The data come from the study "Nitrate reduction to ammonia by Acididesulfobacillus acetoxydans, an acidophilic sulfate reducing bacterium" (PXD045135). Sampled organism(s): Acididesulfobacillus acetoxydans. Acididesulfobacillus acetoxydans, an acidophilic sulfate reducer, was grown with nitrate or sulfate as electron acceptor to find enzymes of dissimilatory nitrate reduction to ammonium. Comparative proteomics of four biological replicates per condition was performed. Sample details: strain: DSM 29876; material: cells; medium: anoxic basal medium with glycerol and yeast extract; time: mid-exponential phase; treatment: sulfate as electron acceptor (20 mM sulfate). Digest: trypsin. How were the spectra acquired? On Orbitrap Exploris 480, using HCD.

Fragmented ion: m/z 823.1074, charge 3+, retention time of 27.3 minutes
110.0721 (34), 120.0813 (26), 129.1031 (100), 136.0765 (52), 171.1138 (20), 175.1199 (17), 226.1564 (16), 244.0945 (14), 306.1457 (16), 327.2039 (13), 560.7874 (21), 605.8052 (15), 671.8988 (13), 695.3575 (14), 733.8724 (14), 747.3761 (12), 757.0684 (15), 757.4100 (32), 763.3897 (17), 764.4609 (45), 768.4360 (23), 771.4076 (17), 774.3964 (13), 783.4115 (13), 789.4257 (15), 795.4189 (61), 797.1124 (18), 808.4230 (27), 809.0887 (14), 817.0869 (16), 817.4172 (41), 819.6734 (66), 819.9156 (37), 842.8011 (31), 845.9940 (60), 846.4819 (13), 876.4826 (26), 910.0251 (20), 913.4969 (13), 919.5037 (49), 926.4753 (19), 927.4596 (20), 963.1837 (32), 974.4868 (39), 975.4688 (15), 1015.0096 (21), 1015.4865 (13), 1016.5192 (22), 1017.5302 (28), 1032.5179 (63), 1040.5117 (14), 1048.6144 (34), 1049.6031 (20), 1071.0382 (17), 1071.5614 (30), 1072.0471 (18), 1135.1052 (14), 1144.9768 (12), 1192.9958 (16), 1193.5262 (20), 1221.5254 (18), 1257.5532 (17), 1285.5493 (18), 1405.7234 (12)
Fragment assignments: 129.1031 [y1-H2O], 817.4172 [parent-NH3+++], 110.0721 [immonium H], 1048.6144 [y9], 120.0813 [immonium F], 560.7874 [b10++], 171.1138 [a2], 926.4753 [b8], 771.4076 [y13++], 1071.0382 [y18++], 817.0869 [parent-H2O+++], 789.4257 [y20+++], 757.0684 [y19+++], 1135.1052 [y19++], 1040.5117 [b18++], 327.2039 [b3]
Potential peptides:
1) TPKLDELEHGPW(+15.99)PSFVTEIKK 35%